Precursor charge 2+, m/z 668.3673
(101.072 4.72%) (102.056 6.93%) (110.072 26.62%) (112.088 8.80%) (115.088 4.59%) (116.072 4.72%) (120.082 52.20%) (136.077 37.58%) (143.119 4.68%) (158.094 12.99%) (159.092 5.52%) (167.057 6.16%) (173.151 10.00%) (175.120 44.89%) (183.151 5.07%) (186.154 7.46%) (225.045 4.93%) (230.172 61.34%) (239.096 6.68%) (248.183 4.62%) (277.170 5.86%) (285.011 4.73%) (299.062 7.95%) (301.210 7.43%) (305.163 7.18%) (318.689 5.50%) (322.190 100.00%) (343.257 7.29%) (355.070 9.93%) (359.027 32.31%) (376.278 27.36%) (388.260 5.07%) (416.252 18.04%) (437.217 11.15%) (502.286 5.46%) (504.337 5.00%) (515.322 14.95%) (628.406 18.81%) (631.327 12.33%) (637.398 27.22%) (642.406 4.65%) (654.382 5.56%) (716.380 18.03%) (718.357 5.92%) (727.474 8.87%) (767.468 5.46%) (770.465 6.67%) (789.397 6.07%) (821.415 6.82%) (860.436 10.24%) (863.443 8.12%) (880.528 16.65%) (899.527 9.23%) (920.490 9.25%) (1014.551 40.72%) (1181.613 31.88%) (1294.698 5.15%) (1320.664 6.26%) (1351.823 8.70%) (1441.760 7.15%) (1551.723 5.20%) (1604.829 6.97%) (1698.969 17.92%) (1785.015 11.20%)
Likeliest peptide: (+229.16)-WVLVGDDFR (confidence 99%)
Precursor error: +1.1 ppm | Share of listed intensity explained: 48% | Order taken from the database: G5-D6
Peaks accounted for: imm R-17 (112.088); imm F (120.082); y1-17 (158.094); imm W (159.092); y1 (175.120); cleaved tag (230.172); y2-17 (305.163); y2 (322.190); a1 (388.260); b1 (416.252); y3 (437.217); b2 (515.322); b3 (628.406); b4 (727.474); y7 (821.415); b6 (899.527); y8 (920.490); b7 (1014.551)

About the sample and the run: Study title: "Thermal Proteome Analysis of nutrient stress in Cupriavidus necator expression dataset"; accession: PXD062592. Species: Cupriavidus necator H16. Experimental condition: strain: H16; material: cells. Cleaved with trypsin. MS used: Q Exactive. The software merged each recognised isotope cluster into one peak at charge 1.